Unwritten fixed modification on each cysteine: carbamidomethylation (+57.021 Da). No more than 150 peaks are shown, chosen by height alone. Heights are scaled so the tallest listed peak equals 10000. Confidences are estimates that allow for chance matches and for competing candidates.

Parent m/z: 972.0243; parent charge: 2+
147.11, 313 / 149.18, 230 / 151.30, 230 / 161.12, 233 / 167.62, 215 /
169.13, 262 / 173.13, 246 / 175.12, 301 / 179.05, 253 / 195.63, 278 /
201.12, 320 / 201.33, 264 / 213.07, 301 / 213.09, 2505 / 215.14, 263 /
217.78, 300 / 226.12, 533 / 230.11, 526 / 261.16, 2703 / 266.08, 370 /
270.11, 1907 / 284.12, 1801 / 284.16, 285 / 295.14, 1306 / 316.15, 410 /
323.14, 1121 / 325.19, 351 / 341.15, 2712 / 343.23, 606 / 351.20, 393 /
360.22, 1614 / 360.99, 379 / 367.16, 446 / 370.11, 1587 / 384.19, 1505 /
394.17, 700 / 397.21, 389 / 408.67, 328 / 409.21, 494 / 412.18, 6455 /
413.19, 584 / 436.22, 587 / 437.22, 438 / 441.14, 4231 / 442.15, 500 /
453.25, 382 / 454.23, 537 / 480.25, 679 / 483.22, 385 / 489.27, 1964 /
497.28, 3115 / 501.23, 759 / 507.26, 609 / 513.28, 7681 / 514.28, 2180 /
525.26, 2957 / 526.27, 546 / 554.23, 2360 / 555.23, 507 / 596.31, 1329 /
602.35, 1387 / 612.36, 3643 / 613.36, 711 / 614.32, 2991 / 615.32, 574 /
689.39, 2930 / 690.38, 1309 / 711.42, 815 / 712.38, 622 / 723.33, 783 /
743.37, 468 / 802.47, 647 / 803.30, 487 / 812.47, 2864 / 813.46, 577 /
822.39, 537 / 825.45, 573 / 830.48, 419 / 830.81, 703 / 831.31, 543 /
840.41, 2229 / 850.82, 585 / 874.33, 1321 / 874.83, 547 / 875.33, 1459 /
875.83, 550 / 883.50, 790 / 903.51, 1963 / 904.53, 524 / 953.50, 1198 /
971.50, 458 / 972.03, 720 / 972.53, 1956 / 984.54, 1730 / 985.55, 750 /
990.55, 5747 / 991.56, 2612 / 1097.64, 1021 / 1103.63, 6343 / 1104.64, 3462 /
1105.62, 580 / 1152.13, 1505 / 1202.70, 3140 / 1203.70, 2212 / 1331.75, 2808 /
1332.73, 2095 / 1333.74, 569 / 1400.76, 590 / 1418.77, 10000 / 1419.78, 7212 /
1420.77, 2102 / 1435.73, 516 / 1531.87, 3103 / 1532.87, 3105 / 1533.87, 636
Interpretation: AGPDAISEVLSTLSLEVNK
Est. probability: 99%
Chemical formula: C84H143N21O31
Calculated mass: 1942.0259 Da
Bonds covered: 16 of 18
Protein: Lipopolysaccharide-responsive and beige-like anchor protein (LRBA, P50851)
Position in protein: 1632-1650
Protein's organism: Homo sapiens
Neutral mass: 1942.034 Da
Order not fixed by the main ion series: A1-P3
Assignments:
- y1, 147.11
- y2, 261.16
- y3, 360.22
- y4, 489.27
- y5, 602.35
- y6, 689.39
- y7, 802.47
- y8, 903.51
- y9, 990.55
- y10, 1103.63
- y11, 1202.70
- y12, 1331.75
- y13, 1418.77
- y14, 1531.87
- b3, 226.12
- b4, 341.15
- b5, 412.18
- b6, 525.26
- b9, 840.41
- b10, 953.50
- y13-H2O, 1400.76
- b4-H2O, 323.14
- b5-H2O, 394.17
- b6-H2O, 507.26
- b8-H2O, 723.33
- b9-H2O, 822.39
- a5, 384.19
- parent^2+, 972.03
- int(IS-CO), 173.13
- int(IS), 201.12
- int(PD), 213.09
- int(TL), 215.14
- int(GPD), 270.11
- int(PDA), 284.12
- int(SEV), 316.15
- int(PDAI), 397.21
- b5 isotope, 413.19
- y6 isotope, 690.38
- y9 isotope, 991.56
- y10 isotope, 1104.64
- y11 isotope, 1203.70
- y13 isotope, 1419.78
- y13 2nd isotope, 1420.77
- y14 isotope, 1532.87
- y14 2nd isotope, 1533.87

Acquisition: The material is from Homo sapiens. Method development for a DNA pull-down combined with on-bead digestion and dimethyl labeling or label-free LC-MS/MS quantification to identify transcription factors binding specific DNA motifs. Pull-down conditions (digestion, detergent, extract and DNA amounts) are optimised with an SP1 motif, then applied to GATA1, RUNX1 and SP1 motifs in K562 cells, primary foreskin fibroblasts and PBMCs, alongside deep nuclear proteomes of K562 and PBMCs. Sample details: material: peripheral blood mononuclear cell nuclear extract; treatment: none (nuclear proteome); extract: nuclear extract, FASP digest; method: label-free, SAX fractionation; fraction: SAX pH 3. How were the ions fragmented? By HCD.